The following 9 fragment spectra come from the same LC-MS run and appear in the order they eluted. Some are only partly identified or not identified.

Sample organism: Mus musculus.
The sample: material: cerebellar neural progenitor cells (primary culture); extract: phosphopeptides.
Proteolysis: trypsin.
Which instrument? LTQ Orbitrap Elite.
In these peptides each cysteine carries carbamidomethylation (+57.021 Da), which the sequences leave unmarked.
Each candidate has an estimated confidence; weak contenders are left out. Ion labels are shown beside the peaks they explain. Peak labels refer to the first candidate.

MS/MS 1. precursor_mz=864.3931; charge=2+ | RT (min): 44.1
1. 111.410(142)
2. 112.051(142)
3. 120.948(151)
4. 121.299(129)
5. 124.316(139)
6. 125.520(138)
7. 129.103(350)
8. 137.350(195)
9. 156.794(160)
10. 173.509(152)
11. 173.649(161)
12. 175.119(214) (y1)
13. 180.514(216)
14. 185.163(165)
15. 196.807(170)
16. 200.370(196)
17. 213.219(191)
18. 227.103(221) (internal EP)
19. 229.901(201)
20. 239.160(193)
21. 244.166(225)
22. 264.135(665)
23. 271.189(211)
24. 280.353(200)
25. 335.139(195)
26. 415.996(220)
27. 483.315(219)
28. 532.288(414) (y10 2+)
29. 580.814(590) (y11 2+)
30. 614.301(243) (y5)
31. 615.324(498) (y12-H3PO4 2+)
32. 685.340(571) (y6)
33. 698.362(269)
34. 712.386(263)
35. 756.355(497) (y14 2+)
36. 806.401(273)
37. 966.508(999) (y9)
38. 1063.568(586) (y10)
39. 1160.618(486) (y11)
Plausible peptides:
- SEPSS[Phospho]PPPAIASHSQR: highly likely
Monoisotopic mass: 1726.7676 Da | Precursor error: +2.4 ppm | Explained intensity: 47% | Source protein: Transcription factor SOX-3 (Sox3, P53784) | Protein's organism: Mus musculus | Neutral mass: 1726.772 Da | Residues whose order the peaks leave open: S1-E2, P3-S5, P8-I10, S12-Q15

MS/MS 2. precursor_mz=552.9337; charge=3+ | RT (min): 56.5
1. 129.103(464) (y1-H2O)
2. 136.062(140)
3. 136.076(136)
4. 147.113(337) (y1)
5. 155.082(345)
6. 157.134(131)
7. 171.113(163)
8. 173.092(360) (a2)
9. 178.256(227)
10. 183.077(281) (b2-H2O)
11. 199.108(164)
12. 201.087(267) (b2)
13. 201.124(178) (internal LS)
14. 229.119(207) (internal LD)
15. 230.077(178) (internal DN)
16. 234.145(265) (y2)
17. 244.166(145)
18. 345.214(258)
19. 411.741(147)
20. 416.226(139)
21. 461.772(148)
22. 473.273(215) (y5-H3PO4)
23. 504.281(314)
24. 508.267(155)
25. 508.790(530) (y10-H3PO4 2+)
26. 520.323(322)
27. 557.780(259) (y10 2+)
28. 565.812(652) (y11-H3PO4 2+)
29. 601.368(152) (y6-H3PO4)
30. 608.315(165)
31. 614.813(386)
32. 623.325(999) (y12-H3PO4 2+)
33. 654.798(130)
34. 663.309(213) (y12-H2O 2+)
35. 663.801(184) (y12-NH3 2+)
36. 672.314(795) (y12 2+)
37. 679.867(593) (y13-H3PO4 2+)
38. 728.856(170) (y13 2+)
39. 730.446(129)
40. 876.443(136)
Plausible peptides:
- EALDNSTNLKGS[Phospho]LSK: highly likely
- EALDNSTNLKGSLS[Phospho]K: less likely
Localization is not certain.
Monoisotopic mass: 1655.7767 Da | Precursor error: +1.5 ppm | Explained intensity: 65% | Source protein: Tectonin beta-propeller repeat-containing protein 1 (Tecpr1, Q80VP0) | Protein's organism: Mus musculus | Neutral mass: 1655.779 Da | Residues whose order the peaks leave open: E1-A2, D4-N5, S6-L13

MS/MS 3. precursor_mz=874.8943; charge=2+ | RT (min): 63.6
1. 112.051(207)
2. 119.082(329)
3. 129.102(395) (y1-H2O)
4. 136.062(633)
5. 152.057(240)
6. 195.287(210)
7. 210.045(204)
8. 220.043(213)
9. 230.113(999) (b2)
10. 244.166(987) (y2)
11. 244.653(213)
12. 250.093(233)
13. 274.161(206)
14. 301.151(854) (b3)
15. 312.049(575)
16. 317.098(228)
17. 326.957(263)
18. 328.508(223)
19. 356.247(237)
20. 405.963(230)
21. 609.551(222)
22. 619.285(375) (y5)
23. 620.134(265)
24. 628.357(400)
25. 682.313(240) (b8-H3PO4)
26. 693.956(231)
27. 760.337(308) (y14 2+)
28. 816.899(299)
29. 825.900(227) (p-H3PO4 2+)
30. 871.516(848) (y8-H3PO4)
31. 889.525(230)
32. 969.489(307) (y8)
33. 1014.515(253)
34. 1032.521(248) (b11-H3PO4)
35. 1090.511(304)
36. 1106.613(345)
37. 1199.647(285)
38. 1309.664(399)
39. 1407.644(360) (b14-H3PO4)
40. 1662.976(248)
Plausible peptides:
- TQAAGPSS[Phospho]PPRPPT[Phospho]PK: more likely than not
- TQAAGPS[Phospho]SPPRPPT[Phospho]PK: less likely
Localization is not certain.
Source protein: DNA repair protein XRCC1 (Xrcc1, Q60596) | Protein's organism: Mus musculus | Neutral mass: 1747.774 Da

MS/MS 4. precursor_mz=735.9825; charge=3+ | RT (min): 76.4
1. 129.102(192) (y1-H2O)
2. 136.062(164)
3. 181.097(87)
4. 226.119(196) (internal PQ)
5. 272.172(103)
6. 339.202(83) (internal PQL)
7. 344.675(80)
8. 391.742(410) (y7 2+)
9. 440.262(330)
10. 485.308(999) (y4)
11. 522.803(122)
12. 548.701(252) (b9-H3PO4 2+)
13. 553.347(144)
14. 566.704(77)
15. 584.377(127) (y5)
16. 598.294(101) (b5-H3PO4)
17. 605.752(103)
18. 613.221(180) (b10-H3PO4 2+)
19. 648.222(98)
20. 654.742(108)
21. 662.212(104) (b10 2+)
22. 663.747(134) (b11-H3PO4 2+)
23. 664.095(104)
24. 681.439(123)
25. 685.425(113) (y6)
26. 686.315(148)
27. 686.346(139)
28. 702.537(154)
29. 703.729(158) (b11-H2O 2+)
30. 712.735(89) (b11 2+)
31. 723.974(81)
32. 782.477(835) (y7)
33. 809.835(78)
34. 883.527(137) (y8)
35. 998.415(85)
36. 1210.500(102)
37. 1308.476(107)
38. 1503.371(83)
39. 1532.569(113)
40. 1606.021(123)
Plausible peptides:
- KRDS[Phospho]ESES[Phospho]DETPTVPQLK: about even
- KRDS[Phospho]ES[Phospho]ESDETPTVPQLK: less likely
- KRDSES[Phospho]ES[Phospho]DETPTVPQLK: less likely
Localization is not certain.
Source protein: H/ACA ribonucleoprotein complex subunit DKC1 (Dkc1, Q9ESX5) | Protein's organism: Mus musculus | Neutral mass: 2204.926 Da

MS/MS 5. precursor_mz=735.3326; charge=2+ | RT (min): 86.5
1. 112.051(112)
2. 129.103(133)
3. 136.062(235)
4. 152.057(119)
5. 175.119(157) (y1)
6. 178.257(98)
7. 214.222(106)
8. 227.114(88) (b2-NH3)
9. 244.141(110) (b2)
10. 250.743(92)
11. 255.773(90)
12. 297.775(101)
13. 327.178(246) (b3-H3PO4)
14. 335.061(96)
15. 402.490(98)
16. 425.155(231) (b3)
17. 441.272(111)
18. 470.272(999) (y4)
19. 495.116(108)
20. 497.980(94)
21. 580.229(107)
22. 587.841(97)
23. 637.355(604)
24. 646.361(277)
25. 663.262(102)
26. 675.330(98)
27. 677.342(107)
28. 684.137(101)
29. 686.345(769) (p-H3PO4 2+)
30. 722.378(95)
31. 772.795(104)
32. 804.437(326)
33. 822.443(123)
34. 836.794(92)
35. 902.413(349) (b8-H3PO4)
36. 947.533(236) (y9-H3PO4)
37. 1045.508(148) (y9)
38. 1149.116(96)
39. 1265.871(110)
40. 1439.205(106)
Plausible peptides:
- SRT[Phospho]PSLPT[Phospho]PPTR: more likely than not
- SRT[Phospho]PS[Phospho]LPTPPTR: less likely
Localization is not certain.
Source protein: Microtubule-associated protein tau (Mapt, P10637) | Protein's organism: Mus musculus | Neutral mass: 1468.651 Da

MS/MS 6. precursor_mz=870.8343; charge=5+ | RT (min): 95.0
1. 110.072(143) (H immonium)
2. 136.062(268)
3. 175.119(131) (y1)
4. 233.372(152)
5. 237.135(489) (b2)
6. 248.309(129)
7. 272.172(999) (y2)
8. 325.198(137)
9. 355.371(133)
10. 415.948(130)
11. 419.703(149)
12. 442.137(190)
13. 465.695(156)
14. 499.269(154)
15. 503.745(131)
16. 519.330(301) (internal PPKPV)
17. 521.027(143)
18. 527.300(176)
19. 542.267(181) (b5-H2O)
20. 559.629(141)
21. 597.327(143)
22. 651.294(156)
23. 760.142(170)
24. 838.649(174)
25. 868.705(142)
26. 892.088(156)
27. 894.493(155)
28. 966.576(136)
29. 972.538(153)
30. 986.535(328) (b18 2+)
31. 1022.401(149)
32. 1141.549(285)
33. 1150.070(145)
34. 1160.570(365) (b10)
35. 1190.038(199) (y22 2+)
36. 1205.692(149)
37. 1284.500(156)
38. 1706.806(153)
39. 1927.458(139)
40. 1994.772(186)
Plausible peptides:
- VHEPPREDTVPPKPVPPVPPPTQHLQPEGDVSQQSGGS[Phospho]PR: about even
Neutral mass: 4349.135 Da

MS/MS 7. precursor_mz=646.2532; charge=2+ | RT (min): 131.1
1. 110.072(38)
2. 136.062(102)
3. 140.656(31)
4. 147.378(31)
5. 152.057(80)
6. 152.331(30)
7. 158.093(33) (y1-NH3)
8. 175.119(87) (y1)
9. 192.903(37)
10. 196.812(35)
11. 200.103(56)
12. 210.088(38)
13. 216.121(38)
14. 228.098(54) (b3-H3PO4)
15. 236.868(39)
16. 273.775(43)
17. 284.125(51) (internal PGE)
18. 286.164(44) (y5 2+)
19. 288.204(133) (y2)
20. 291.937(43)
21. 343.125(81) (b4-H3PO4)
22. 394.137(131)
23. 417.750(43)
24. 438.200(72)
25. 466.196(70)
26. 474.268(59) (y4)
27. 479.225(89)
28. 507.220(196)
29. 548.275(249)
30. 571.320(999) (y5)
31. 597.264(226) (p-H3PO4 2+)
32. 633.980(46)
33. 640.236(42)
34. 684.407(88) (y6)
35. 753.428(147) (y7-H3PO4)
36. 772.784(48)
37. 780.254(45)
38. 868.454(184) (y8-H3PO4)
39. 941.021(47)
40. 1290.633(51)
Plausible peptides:
- SS[Phospho]ADS[Phospho]LPGELR: about even
- S[Phospho]SADS[Phospho]LPGELR: about even
Localization is not certain.
Source protein: Nuclear receptor coactivator 5 (Ncoa5, B7ZC24) | Protein's organism: Mus musculus | Neutral mass: 1290.492 Da

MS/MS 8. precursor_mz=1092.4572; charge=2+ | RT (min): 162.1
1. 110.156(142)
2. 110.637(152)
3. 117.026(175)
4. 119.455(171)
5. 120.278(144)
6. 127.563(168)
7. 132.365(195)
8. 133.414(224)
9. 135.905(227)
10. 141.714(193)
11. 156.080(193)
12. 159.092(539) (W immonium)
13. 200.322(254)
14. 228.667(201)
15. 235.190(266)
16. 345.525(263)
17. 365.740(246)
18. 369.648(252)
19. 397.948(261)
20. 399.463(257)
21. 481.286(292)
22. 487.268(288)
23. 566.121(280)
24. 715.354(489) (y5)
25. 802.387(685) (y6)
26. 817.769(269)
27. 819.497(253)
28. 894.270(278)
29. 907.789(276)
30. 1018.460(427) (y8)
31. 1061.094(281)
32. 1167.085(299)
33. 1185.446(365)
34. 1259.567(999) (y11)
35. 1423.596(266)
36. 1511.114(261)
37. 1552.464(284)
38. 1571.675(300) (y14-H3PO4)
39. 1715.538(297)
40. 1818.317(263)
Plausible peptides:
- ASWGLQDS[Phospho]PGSTDSPWQER: highly likely
Monoisotopic mass: 2182.8957 Da | Precursor error: +1.9 ppm | Explained intensity: 29% | Source protein: Inner centromere protein (Incenp, Q9WU62) | Protein's organism: Mus musculus | Neutral mass: 2182.900 Da | Residues whose order the peaks leave open: A1-S8, P9-S11, T12-D13, P15-R19

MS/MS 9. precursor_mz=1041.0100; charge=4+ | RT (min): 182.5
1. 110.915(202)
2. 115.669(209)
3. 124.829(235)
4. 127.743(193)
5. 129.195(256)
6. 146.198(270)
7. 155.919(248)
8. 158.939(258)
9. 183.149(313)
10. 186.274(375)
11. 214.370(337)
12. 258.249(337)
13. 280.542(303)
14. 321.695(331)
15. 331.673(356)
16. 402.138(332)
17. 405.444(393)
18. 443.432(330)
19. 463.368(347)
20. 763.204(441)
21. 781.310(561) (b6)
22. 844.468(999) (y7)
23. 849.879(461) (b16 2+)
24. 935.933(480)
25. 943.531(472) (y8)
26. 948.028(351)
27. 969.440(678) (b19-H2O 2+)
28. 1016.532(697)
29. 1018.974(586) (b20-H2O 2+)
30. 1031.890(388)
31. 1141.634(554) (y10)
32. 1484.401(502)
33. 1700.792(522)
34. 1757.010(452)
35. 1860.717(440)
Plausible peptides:
- EHQEQEPELGGAHAANVASVPIATY[Phospho]GPVSPTVSFQPLPR: about even
- EHQEQEPELGGAHAANVAS[Phospho]VPIATYGPVSPTVSFQPLPR: less likely
Localization is not certain.
Neutral mass: 4160.011 Da